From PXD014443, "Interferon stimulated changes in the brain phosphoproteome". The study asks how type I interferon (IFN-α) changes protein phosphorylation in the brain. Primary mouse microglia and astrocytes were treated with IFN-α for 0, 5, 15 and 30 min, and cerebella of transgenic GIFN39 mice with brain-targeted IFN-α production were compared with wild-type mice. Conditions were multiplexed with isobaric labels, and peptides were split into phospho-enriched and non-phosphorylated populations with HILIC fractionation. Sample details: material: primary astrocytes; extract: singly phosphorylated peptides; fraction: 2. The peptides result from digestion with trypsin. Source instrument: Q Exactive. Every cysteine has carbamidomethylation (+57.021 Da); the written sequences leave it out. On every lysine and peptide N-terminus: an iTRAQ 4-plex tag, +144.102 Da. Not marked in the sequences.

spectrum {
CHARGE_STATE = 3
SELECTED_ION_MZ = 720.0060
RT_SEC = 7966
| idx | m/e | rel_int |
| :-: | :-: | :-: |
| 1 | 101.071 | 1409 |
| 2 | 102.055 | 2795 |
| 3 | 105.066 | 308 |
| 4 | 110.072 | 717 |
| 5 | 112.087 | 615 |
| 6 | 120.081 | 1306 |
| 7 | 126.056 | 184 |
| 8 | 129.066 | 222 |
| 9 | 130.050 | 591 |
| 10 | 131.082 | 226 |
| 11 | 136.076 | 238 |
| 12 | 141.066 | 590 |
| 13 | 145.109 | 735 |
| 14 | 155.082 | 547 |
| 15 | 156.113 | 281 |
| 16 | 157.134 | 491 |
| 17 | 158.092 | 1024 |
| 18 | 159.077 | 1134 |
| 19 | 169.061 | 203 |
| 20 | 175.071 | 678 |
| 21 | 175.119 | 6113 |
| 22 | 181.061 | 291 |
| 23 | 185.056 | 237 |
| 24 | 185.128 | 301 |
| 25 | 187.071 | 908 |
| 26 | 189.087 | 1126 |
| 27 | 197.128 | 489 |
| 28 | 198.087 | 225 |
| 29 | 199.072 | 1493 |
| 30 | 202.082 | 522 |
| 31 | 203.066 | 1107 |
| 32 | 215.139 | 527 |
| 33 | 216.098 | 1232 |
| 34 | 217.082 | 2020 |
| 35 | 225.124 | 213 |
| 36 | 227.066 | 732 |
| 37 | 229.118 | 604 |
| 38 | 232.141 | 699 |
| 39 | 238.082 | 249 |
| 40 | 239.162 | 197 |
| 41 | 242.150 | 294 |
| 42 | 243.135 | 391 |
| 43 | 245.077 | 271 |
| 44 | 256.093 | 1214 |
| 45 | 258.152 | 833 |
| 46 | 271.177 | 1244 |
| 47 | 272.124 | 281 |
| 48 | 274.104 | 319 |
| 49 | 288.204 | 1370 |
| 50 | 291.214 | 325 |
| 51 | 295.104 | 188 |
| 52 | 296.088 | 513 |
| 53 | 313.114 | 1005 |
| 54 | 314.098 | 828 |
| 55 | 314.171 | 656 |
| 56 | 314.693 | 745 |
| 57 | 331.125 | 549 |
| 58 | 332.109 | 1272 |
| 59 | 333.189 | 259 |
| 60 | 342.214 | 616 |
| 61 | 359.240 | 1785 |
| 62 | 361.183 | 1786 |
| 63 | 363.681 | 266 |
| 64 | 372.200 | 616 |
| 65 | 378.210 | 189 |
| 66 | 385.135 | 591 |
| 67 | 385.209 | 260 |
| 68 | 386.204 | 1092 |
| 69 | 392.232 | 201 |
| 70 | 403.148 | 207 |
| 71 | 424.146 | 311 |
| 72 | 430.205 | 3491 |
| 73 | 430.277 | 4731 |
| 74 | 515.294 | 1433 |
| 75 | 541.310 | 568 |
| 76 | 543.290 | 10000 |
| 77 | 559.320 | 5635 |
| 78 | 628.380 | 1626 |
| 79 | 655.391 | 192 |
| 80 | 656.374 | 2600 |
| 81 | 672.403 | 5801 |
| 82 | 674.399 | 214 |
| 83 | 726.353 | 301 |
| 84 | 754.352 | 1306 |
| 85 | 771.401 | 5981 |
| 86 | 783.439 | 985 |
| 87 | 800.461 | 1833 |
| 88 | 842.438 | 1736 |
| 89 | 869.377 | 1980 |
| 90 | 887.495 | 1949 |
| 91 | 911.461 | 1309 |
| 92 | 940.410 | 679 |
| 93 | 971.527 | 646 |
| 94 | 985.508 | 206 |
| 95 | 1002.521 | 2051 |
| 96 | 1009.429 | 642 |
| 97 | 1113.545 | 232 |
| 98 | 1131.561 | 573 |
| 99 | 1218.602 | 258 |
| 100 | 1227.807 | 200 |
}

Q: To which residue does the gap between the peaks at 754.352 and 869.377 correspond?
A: It works out to 115.025, which fits aspartate (D) (residue mass 115.027).

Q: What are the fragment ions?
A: 175.12 y1 +R; 288.20 y2 +I; 359.24 y3 +A; 430.28 y4 +A; 559.32 y5 +E; 672.40 y6 +L; 800.46 y7 +Q; 887.50 y8 +S; 1002.52 y9 +D; 1131.56 y10 +E; 1218.60 y11 +S; 232.14 b1 +S; 361.18 b2 +E; 754.35 b5 +S[+79.9663]LI; 869.38 b6 +D; 940.41 b7 +A; 158.09 y1-NH3; 271.18 y2-NH3; 342.21 y3-NH3; 541.31 y5-H2O; 783.44 y7-NH3; 1113.55 y10-H2O; 430.21 b3-H3PO4; 543.29 b4-H3PO4; 656.37 b5-H3PO4; 771.40 b6-H3PO4; 842.44 b7-H3PO4; 1009.43 b8-H2O; 333.19 a2; 726.35 a5; 131.08 internal-AS-CO; 141.07 internal-AS-H2O; 157.13 internal-AI-CO; 159.08 internal-AS; 175.07 internal-DS-CO; 185.06 internal-DS-H2O; 185.13 internal-AI; 187.07 internal-DA; 189.09 internal-SE-CO; 198.09 internal-SQ-H2O; 199.07 internal-SE-H2O; 203.07 internal-DS; 215.14 internal-LE-CO; 216.10 internal-SQ; 217.08 internal-SE; 225.12 internal-LE-H2O; 227.07 internal-ED-H2O; 229.12 internal-ID; 242.15 internal-QL; 243.14 internal-LE; 245.08 internal-ED; 256.09 internal-DAS-H2O; 272.12 internal-EAA; 274.10 internal-DAS; 313.11 internal-DSQ-H2O; 314.10 internal-SED-H2O; 314.17 internal-LEA; 331.13 internal-DSQ; 332.11 internal-SED; 385.21 internal-LEAA; 403.15 internal-DASE; 101.07 imm Q; 102.06 imm E; 112.09 imm R-NH3; 145.11 tag ion

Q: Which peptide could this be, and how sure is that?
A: SES[+79.9663]LIDASEDSQLEAAIR (0.99)

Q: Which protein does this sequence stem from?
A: UBX domain-containing protein 7 (Ubxn7, Q6P5G6), residues 256 to 273.

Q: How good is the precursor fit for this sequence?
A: The expected m/z is 720.0060, making the error +0.1 ppm.

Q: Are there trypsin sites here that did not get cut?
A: It has none.